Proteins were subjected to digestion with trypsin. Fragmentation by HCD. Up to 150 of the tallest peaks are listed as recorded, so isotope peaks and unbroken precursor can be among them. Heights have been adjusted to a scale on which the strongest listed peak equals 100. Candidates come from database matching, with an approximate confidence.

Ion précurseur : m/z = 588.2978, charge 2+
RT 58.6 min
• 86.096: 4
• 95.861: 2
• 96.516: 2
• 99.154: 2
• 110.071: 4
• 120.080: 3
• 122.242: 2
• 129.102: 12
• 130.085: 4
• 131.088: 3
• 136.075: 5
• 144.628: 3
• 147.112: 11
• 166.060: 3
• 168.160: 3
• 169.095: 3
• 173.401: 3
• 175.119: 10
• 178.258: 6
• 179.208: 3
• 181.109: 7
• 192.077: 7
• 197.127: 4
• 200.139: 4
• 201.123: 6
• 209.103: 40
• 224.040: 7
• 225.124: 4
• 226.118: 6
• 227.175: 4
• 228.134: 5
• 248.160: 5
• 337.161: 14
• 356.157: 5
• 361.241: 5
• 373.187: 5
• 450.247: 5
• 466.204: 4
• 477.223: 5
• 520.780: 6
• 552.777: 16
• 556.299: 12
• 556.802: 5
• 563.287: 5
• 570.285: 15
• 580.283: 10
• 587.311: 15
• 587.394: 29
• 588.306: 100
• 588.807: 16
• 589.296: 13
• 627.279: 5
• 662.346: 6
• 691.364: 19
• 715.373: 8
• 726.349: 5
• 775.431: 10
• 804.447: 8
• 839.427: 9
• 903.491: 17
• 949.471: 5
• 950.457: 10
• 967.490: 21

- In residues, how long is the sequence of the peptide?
  The peptide is 10 residues long.

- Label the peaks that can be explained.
  y1+ at 147.112, y5+ at 627.279, y6+ at 726.349, y7+ at 839.427, y8+ at 967.490, y9++ at 552.777, b2+ at 209.103, b3+ at 337.161, b4+ at 450.247, y1-H2O+ at 129.102, y1-NH3+ at 130.085, y8-H2O+ at 949.471, y8-NH3+ at 950.457, b6-H2O+ at 662.346, a2+ at 181.109, imm(L/I) at 86.096, imm(H) at 110.071, imm(Y) at 136.075

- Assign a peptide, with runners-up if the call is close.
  {"AHQLVMEGYK": "85%", "other": "15%"}

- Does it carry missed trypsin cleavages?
  No missed sites.

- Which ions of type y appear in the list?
  y1, y5, y6, y7, y8 and y9.

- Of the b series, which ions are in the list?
  b2, b3 and b4.